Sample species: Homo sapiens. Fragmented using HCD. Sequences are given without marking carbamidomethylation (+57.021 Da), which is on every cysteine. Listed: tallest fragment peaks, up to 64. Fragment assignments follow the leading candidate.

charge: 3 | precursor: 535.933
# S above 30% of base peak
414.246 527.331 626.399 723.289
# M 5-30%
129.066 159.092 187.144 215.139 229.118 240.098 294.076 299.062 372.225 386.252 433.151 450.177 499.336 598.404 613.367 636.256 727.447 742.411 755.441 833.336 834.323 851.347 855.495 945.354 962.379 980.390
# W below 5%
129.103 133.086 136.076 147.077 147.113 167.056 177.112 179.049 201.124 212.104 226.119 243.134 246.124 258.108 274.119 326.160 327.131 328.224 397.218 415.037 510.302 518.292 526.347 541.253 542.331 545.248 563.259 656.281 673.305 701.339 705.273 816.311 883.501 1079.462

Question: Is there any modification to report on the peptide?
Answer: Modifications to report: none.

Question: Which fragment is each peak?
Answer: imm W (159.09) | y(1) (179.05) | internal VE-CO (201.12) | internal VE (229.12) | internal EQ-H2O (240.10) | internal SW-CO (246.12) | internal EQ (258.11) | internal SW (274.12) | y(2) (294.08) | a(4) (386.25) | b(4)-NH3 (397.22) | b(4) (414.25) | y(3)-NH3 (433.15) | y(3) (450.18) | a(5) (499.34) | b(5)-NH3 (510.30) | b(5) (527.33) | internal SWRD (545.25) | a(6) (598.40) | b(6) (626.40) | y(4) (636.26) | y(5)-H2O (705.27) | y(5) (723.29) | a(7) (727.45) | b(7) (755.44) | y(6)-H2O (833.34) | y(6)-NH3 (834.32) | y(6) (851.35) | b(8) (883.50) | y(7)-H2O (962.38) | y(7) (980.39) | y(8) (1079.46)

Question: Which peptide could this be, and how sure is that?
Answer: RVSAIVEQSWRDC (0.99)

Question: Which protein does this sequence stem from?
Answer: Ubiquitin-conjugating enzyme E2 A (UBE2A, P49459), residues 140 to 152.